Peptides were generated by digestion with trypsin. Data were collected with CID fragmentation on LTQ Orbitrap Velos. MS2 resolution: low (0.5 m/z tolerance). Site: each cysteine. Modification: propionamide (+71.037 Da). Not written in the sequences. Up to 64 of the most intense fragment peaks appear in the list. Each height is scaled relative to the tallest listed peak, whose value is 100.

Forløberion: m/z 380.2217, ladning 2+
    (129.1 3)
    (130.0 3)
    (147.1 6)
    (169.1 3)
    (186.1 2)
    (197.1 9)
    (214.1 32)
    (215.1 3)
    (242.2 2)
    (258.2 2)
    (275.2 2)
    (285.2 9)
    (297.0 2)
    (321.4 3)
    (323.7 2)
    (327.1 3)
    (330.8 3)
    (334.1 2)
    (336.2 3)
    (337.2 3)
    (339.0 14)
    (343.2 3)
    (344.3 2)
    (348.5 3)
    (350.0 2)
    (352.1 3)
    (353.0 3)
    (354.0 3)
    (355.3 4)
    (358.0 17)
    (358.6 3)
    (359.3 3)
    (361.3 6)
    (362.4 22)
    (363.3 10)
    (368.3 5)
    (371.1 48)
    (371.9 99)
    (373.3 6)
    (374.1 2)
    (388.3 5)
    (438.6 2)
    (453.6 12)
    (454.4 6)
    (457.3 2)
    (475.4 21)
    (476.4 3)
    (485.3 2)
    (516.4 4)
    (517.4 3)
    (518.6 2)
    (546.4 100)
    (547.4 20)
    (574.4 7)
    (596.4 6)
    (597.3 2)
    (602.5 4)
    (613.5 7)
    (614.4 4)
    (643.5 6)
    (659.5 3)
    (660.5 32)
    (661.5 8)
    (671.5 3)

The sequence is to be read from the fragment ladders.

Precursor at m/z 380.2217 and 2+, hence neutral mass 758.429 Da.

Starting from water plus a proton (19.018), the y series reads from the C-terminus:
y1 147.1: +128.1 = K/Q
y2 275.2: +128.1 = K/Q
y3 388.3: +113.1 = L/I
y4 475.4: +87.1 = S
y5 546.4: +71.0 = A
y6 660.5: +114.1 = N
Beyond the last y ion, up to the whole peptide (MH+): 98.9 = V

The b-ion series, read from the N-terminus, with a start of 1.007 (one proton):
b2 214.1: +213.1 = a gap consistent with G + R, or N + V
b3 285.2: +71.1 = A
b5 485.3: +200.1 = a gap consistent with A + E, or L/I + S, or T + V
b6 613.5: +128.2 = K/Q
Mass difference, last b ion to MH+ minus H2O: 127.9 = K/Q

The match is VNASLQK (calculated mass 758.429 Da). The steps do not tell L from I or K from Q, so the letters chosen there are not shown by the ladders.

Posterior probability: 0.99
Marked peaks:
mz,ion
546.4,y5
371.1,prec-H2O 2+
660.5,y6
214.1,b2
475.4,y4
547.4,y5 M+1
285.2,b3
197.1,b2-NH3
661.5,y6 M+1
613.5,b6
147.1,y1
596.4,b6-NH3
388.3,y3
355.3,b4-NH3
476.4,y4 M+1
485.3,b5
275.2,y2
597.3,b6-NH3 M+1
186.1,a2